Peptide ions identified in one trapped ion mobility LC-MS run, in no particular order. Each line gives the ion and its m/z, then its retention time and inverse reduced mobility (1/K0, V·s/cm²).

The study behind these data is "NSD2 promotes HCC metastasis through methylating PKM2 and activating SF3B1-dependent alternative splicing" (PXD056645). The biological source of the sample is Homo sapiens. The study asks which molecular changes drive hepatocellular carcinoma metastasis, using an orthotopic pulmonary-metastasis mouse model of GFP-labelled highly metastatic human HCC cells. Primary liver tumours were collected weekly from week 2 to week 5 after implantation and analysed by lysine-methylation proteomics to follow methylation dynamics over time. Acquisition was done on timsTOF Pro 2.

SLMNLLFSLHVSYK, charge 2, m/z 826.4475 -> 1/K0 1.112, RT 58.3 min
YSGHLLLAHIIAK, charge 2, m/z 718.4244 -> 1/K0 1.036, RT 34.4 min
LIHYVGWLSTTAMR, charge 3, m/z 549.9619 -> 1/K0 0.821, RT 44.1 min
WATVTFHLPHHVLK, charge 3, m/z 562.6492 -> 1/K0 0.861, RT 34.7 min
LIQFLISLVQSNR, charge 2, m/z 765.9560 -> 1/K0 1.098, RT 58.8 min
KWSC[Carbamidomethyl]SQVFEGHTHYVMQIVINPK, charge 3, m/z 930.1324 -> 1/K0 1.040, RT 39.8 min
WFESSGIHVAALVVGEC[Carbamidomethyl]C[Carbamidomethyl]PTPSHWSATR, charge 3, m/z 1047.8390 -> 1/K0 1.166, RT 48.7 min
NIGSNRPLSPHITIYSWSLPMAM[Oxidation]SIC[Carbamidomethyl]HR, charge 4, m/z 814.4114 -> 1/K0 1.074, RT 48.9 min
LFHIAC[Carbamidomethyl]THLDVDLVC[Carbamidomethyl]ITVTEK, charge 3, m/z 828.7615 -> 1/K0 1.067, RT 50.4 min
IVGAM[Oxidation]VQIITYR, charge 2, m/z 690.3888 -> 1/K0 0.966, RT 38.3 min
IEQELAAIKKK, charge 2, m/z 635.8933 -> 1/K0 0.971, RT 15.5 min
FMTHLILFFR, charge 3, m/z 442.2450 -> 1/K0 0.779, RT 53.6 min
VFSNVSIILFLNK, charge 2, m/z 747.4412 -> 1/K0 1.034, RT 58.6 min
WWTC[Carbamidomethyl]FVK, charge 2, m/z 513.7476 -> 1/K0 0.847, RT 44.4 min
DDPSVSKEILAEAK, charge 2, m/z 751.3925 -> 1/K0 1.039, RT 29.7 min
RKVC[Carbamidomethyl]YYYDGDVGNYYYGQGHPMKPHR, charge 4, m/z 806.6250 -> 1/K0 0.986, RT 22.8 min
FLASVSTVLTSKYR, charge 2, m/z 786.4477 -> 1/K0 1.114, RT 41.8 min
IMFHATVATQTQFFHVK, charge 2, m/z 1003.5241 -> 1/K0 1.279, RT 39.5 min
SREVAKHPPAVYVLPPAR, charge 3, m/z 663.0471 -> 1/K0 0.865, RT 22.7 min
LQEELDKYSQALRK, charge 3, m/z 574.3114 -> 1/K0 0.828, RT 25.7 min
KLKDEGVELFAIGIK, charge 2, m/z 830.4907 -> 1/K0 1.089, RT 42.1 min
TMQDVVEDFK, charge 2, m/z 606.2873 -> 1/K0 0.919, RT 16.8 min
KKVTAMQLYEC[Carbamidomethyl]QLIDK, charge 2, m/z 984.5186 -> 1/K0 1.174, RT 32.0 min
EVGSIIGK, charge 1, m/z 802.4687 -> 1/K0 1.309, RT 19.4 min
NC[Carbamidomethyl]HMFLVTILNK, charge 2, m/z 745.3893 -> 1/K0 1.015, RT 45.9 min
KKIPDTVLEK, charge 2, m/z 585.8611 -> 1/K0 0.921, RT 15.1 min
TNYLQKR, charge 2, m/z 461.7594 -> 1/K0 0.800, RT 8.8 min
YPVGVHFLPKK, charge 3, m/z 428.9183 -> 1/K0 0.791, RT 27.7 min